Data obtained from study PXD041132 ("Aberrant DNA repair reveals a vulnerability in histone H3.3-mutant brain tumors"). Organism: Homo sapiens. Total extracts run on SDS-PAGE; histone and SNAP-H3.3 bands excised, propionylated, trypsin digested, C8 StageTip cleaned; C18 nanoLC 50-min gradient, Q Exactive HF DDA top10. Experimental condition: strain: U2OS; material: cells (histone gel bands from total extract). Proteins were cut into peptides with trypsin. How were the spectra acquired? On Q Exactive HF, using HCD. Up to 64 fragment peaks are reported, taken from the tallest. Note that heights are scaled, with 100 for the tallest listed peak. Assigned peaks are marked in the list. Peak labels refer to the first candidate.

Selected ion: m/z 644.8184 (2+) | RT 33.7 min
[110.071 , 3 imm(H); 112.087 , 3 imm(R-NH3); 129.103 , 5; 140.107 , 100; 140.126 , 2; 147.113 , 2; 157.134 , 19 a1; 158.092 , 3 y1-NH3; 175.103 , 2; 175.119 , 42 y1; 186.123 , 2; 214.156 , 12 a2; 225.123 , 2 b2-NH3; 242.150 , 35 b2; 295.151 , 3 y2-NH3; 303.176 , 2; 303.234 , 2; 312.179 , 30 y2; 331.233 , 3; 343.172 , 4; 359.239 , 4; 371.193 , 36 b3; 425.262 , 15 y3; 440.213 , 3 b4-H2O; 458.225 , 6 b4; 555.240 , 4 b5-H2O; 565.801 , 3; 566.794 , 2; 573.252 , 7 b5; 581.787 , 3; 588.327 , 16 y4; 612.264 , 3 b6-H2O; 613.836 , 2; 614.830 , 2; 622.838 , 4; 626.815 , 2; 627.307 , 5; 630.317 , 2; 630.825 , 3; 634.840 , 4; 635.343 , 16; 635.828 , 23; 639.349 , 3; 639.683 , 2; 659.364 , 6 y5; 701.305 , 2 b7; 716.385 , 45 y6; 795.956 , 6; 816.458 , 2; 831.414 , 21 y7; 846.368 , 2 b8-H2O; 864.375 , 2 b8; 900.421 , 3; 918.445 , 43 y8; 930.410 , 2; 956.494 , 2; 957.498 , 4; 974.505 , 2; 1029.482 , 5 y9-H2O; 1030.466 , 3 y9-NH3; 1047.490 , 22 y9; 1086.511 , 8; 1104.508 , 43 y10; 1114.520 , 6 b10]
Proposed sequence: K(prop)GESDGAYIHR (0.60); alternatively (prop)-KGESDGAYIHR (0.30)
The fragments leave the site open.
Species: Homo sapiens; Observed mass: 1287.622 Da